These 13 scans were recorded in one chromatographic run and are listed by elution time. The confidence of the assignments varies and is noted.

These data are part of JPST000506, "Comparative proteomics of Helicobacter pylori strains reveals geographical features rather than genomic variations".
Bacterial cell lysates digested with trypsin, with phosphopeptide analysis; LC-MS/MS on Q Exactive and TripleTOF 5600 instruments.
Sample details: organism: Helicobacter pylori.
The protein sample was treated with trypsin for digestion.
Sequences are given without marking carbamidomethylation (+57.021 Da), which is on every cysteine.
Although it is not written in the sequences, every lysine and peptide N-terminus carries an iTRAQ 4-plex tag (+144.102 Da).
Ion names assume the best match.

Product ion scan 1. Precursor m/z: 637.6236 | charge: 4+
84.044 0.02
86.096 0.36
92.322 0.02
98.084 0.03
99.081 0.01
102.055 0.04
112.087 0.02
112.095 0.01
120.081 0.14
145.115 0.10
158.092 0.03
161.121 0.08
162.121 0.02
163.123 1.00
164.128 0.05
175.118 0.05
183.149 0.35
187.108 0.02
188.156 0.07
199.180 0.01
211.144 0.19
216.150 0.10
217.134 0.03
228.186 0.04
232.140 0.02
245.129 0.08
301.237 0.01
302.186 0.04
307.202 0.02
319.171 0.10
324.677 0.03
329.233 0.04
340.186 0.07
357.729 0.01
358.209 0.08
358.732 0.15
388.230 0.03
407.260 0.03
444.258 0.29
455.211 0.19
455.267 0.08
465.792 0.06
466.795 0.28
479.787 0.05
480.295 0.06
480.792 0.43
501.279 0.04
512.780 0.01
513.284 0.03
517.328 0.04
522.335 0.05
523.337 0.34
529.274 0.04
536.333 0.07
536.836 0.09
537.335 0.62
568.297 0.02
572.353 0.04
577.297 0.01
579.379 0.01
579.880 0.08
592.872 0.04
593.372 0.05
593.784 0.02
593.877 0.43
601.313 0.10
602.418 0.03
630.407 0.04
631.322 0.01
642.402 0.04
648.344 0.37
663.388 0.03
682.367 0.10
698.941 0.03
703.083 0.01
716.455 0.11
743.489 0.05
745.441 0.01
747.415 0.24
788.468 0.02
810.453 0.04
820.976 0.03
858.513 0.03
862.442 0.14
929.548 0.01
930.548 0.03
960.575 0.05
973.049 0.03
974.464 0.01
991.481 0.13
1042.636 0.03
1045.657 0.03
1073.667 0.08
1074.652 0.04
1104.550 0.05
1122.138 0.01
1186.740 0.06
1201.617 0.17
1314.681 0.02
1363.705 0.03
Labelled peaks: no assignments
Ranking: unknown

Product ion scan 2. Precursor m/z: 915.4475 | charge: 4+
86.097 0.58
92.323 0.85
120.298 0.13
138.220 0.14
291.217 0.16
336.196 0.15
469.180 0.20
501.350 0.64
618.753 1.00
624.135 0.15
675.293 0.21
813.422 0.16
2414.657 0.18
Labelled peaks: 86.097 (immonium L/I), 291.217 (y1+), 469.180 (b6++), 501.350 (y3+), 618.753 (b9++), 675.293 (b10++)
Ranking:
* M(ox)YHDDDLADLVFPSSATADTSIFAGQNDPLK, 0.60
* something else, 0.40

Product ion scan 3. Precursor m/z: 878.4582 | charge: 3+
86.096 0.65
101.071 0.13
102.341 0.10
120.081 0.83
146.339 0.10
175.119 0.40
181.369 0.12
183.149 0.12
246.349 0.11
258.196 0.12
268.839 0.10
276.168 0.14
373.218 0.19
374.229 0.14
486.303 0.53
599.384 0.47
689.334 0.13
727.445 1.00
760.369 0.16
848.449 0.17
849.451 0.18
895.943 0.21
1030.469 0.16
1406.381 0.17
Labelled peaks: 86.096 (immonium L/I), 101.071 (immonium Q), 175.119 (y1+), 258.196 (b1+), 373.218 (b2+), 486.303 (b3+), 599.384 (b4+), 727.445 (b5+), 848.449 (y8+), 849.451 (y8+ M+1)
Ranking:
* LDIIQPLSETCEEISSDALTVR, 0.90

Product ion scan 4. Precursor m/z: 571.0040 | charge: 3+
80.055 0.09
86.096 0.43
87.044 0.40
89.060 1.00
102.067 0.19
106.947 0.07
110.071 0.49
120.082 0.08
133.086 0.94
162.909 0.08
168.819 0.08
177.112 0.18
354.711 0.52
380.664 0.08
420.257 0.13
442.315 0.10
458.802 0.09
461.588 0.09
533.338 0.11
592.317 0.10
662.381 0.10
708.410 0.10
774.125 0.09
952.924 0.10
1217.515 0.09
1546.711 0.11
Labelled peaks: 86.096 (immonium L/I), 110.071 (immonium H), 354.711 (b5++), 420.257 (y2+), 442.315 (b3+), 461.588 (y10+++), 533.338 (y3+), 662.381 (y4+), 708.410 (b5+)
Ranking:
* ALLEHLIDELEK, 0.70
* something else, 0.30

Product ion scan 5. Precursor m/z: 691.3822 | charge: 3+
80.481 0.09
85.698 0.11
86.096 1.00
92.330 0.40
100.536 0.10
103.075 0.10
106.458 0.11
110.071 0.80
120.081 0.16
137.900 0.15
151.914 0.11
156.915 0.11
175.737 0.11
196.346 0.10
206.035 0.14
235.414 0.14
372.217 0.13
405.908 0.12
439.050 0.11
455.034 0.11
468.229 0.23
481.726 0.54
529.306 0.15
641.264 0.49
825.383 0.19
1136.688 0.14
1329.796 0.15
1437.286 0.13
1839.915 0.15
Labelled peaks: 86.096 (immonium L/I), 110.071 (immonium H), 481.726 (b7++), 529.306 (y5+), 641.264 (b4+), 825.383 (b6+)
Ranking:
* DEDHIAHIIELLGSIPR, 0.80
* something else, 0.20

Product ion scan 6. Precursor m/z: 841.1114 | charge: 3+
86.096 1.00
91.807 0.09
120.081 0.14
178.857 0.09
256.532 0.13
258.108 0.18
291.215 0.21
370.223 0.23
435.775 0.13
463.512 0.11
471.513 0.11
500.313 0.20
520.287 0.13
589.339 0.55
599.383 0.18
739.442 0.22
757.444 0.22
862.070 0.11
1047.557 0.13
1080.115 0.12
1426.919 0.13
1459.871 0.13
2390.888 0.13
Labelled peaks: 86.096 (immonium L/I), 258.108 (int(QE)), 291.215 (y1+), 500.313 (b3+), 589.339 (y4+), 599.383 (b4+), 739.442 (b6-H2O+), 757.444 (b6+)
Ranking:
* ELLVSALQELESSTSNSPSNK, 0.90

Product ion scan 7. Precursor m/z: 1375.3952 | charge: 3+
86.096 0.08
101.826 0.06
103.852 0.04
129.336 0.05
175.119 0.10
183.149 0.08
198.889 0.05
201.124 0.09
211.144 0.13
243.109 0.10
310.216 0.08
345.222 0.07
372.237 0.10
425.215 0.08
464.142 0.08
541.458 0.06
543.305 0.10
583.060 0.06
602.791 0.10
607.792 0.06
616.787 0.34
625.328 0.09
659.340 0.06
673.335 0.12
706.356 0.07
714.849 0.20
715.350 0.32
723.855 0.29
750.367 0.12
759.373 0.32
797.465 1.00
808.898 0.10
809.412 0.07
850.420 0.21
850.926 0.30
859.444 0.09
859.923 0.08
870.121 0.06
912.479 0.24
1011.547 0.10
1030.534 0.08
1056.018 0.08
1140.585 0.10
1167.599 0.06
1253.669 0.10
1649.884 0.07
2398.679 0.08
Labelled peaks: no assignments
Ranking: unidentified

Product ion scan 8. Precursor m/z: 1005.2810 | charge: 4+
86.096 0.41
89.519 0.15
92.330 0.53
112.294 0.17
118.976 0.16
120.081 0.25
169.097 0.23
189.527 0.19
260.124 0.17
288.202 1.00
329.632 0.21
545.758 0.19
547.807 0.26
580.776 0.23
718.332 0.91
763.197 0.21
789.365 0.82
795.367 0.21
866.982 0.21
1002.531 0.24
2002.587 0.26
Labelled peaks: 86.096 (immonium L/I), 120.081 (immonium F), 169.097 (int(AP)), 288.202 (y2+), 547.807 (b8++), 718.332 (y6+), 789.365 (y7+)
Ranking:
* RVEFVTFAPAPPAQSPEEPVGAPAVQSILVAGEEDIR, 0.60
* something else, 0.40

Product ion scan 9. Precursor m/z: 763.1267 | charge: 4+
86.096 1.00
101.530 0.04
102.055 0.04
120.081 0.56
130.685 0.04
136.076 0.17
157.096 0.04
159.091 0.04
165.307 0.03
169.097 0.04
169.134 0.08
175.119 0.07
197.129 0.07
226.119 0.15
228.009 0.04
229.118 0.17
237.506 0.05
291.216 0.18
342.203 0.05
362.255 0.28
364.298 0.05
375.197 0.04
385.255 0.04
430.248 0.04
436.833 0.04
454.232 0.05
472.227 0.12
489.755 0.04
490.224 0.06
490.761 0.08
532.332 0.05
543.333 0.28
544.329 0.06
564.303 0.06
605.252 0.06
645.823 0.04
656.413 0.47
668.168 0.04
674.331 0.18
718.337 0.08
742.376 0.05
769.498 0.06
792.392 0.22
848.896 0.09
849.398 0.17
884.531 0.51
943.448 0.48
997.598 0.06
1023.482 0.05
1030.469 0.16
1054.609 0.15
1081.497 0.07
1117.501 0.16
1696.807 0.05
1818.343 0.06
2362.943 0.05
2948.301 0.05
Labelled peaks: 120.081 (immonium F), 136.076 (immonium Y), 159.091 (immonium W), 291.216 (y1+), 362.255 (y2+), 490.761 (b5++), 532.332 (b2+), 564.303 (y4+), 645.823 (b7++), 674.331 (b8++), 718.337 (y6-NH3+), 792.392 (y7+), 848.896 (b11++), 849.398 (b11++ M+1), 1696.807 (b11+)
Ranking:
* KDWFDFYGYADAPVFFGGNSDAK, 0.90

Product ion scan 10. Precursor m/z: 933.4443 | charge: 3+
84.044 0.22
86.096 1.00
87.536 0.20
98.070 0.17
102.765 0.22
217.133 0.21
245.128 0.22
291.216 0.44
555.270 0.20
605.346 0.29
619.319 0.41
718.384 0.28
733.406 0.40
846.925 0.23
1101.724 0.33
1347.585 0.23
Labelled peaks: 84.044 (immonium E-H2O), 86.096 (immonium L/I), 217.133 (int(PF-CO)), 245.128 (int(PF)), 291.216 (y1+), 605.346 (y3+), 619.319 (b4+), 718.384 (b5+), 733.406 (y5+)
Ranking:
* DYPVVSIEDPFDQDDWGAWQK, 0.90

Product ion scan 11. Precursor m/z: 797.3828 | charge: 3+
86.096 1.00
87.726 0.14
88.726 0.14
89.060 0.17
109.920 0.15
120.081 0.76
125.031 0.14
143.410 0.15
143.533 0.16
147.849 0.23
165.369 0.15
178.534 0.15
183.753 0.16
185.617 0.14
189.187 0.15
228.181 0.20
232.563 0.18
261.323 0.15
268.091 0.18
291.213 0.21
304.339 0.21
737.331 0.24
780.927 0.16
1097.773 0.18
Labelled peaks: no assignments
Ranking: unidentified

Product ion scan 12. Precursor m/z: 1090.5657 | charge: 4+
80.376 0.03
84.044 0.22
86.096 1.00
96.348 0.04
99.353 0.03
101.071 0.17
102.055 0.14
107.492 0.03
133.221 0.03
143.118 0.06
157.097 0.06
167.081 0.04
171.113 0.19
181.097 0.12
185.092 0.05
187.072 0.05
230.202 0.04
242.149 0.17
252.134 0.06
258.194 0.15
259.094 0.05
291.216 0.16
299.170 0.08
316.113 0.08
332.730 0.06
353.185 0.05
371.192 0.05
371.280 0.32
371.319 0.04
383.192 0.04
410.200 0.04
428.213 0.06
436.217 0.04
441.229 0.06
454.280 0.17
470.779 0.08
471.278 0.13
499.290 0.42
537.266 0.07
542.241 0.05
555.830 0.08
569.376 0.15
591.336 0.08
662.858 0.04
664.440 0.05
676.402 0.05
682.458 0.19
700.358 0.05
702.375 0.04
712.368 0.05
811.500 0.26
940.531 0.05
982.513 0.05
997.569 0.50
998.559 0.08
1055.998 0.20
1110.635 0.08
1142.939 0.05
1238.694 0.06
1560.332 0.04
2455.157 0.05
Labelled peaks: no assignments
Ranking: no reliable match

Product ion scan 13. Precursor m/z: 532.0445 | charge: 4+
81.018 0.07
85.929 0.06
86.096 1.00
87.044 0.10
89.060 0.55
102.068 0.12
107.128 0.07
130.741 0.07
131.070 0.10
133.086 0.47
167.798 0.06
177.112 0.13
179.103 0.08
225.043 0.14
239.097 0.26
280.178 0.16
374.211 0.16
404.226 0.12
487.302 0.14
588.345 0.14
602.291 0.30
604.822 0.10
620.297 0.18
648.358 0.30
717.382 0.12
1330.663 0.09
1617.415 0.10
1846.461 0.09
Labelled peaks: 86.096 (immonium L/I), 374.211 (y3+), 487.302 (y4+), 588.345 (y5+), 648.358 (b9++)
Ranking:
* KSNYTLNGEELTLQAR, 0.80
* something else, 0.20